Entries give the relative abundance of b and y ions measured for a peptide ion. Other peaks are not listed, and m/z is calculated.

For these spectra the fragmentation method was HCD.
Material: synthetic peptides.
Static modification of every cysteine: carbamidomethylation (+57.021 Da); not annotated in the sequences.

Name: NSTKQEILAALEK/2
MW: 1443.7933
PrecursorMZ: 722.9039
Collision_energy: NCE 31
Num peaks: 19
147.113 25 y1
276.155 26 y2
389.239 30 y3
431.225 45 b4
460.277 35 y4
531.314 42 y5
559.283 7 b5
571.843 9 y10++
644.398 56 y6
665.882 34 y12++
688.326 6 b6
757.482 39 y7
801.410 10 b7
886.524 83 y8
914.494 9 b8
985.531 7 b9
1014.583 100 y9
1056.568 12 b10
1169.652 5 b11

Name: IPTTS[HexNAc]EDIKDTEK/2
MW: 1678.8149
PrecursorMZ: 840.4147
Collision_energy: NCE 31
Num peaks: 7
147.113 29 y1
211.144 31 b2
312.192 27 b3
377.203 44 y3
620.325 30 y5
733.409 82 y6
1267.590 100 y9

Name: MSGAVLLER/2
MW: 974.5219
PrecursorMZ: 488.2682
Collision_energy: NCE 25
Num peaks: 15
175.119 5 y1
219.080 40 b2
276.101 13 b3
304.162 7 y2
315.203 2 y5++
347.138 19 b4
417.246 21 y3
422.748 3 y8++
446.207 8 b5
530.330 56 y4
559.291 3 b6
629.398 46 y5
700.435 13 y6
757.457 100 y7
844.489 94 y8

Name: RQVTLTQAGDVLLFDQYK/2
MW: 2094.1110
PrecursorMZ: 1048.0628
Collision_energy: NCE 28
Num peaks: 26
147.113 21 y1
310.176 50 y2
438.235 43 y3
485.283 9 b4
535.783 22 b10++
553.262 54 y4
585.317 46 b11++
598.367 13 b5
641.859 30 b12++
698.401 16 b13++
699.415 16 b6
700.330 58 y5
813.414 42 y6
827.473 26 b7
898.510 29 b8
926.498 36 y7
975.010 11 b17++
1025.567 34 y8
1070.559 100 b10
1169.627 43 b11
1268.652 12 y11
1282.711 55 b12
1395.795 74 b13
1542.864 36 b14
1657.891 71 b15
1785.949 30 b16

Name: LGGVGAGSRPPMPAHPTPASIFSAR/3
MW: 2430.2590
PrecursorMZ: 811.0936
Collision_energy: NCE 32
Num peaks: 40
171.113 13 b2
175.119 7 y1
228.134 21 b3
327.203 4 b4
333.188 1 y3
384.224 2 b5
424.735 21 y8++
455.261 2 b6
475.259 3 y9++
480.257 5 y4
523.785 7 y10++
540.785 2 b12++
589.311 2 b13++
592.315 9 y11++
593.341 3 y5
624.830 5 b14++
676.359 6 y13++
680.373 16 y6
693.359 27 b15++
741.880 2 y14++
751.410 5 y7
755.416 9 b9
792.409 8 b17++
838.932 7 y16++
848.462 57 y8
949.521 11 b11
960.499 3 y18++
989.010 13 y19++
1024.528 8 y20++
1046.563 100 y10
1053.039 37 y21++
1080.562 15 b12
1102.573 2 y22++
1131.084 3 y23++
1159.595 9 y24++
1183.622 3 y11
1248.652 35 b14
1254.659 2 y12
1351.712 2 y13
1385.711 19 b15